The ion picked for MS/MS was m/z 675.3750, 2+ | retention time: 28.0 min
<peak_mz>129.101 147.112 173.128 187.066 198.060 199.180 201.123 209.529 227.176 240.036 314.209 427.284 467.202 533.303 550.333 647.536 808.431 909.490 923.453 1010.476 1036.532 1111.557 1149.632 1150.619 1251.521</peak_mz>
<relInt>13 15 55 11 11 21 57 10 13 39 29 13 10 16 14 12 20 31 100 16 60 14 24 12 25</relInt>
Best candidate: SILIDGNSLVYR, fairly confident
Modified residues: none
Monoisotopic mass: 1348.7351 Da
Intensity explained: 66%
Protein match: DNA polymerase I (polA, A0A4P9CBY3)
Taxon: Eubacterium maltosivorans
Observed mass: 1348.735 Da
Stretches of unproven order: S1-I2, G6-S8, L9-R12
Annotated peaks:
550.333 y4+
808.431 y7+
923.453 y8+
1036.532 y9+
1149.632 y10+
201.123 b2+
314.209 b3+
427.284 b4+
533.303 y4-NH3+
173.128 a2+
199.180 internal IL-CO
227.176 internal IL

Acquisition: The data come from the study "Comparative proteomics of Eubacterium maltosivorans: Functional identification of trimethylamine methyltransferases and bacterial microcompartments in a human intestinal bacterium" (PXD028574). Sample: Eubacterium maltosivorans. Recorded for this sample: material: cells; medium: basal medium with 2.5 g/L peptone and 2.5 g/L yeast extract; time: late exponential phase. Digestion enzyme: trypsin. The peptide ions were fragmented by HCD; the mass spectrometer was Orbitrap Exploris 480.